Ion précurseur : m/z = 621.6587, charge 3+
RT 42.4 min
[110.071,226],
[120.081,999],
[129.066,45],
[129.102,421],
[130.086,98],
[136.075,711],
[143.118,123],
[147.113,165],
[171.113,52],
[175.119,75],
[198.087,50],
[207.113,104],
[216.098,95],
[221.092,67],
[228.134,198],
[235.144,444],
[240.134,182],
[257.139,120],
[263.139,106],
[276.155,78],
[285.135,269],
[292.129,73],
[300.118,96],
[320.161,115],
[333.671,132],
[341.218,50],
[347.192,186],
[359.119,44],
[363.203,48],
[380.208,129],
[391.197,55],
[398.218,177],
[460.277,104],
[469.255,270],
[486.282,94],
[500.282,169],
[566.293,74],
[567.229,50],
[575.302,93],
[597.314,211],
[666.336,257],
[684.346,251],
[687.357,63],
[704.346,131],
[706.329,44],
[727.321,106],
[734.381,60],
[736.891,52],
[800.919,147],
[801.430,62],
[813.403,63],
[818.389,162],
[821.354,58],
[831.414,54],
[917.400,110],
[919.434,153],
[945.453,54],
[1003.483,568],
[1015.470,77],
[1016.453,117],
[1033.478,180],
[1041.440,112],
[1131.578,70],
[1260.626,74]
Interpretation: VYGAVLEKPGDSFPNAAK
Confidence: 99%
Competing matches: none
Modifications: none
Chemical formula: C85H131N21O26
Monoisotopic mass: 1861.9574 Da
Precursor mass error: -1.7 ppm
Intensity explained: 51%
Bonds covered: 10 of 17
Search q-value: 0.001
Observed mass: 1861.954 Da
Residues the ladder does not order: V1-Y2, P9-D11, S12-F13, P14-A17
Assigned peaks: 120.08 [immonium F]; 129.07 [internal-GA]; 129.10 [y1-18]; 130.09 [y1-17]; 136.08 [immonium Y]; 143.12 [internal-AV-28]; 147.11 [y1]; 171.11 [internal-AV]; 221.09 [internal-YG]; 228.13 [internal-GAV]; 235.14 [a2]; 263.14 [b2]; 292.13 [internal-YGA]; 320.16 [b3]; 341.22 [internal-GAVL]; 363.20 [a4]; 391.20 [b4]; 500.28 [y5]; 566.29 [y11(2+)]; 687.36 [y13(2+)]; 734.38 [y7]; 736.89 [y14(2+)]; 800.92 [y16(2+)]; 1003.48 [y10]; 1131.58 [y11]; 1260.63 [y12]
Further peaks fit a co-eluting peptide: HFLAQSFNTNEDIAEK, 3+, precursor 621.97. Ions: 276.16 [y2]; 285.14 [b2]; 347.19 [y3]; 398.22 [b3]; 460.28 [y4]; 469.26 [b4]; 575.30 [y5]; 597.31 [b5]; 684.35 [b6]; 704.35 [y6]; 818.39 [y7]; 831.41 [b7]; 919.43 [y8]; 945.45 [b8]; 1033.48 [y9]

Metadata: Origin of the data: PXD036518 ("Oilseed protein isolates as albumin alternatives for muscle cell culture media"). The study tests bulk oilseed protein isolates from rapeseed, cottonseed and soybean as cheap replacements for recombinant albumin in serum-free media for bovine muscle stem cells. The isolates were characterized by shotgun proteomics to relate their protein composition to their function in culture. Enzymatic digestion was performed using trypsin. The instrument in this experiment was Orbitrap Exploris 480; ions were fragmented by HCD.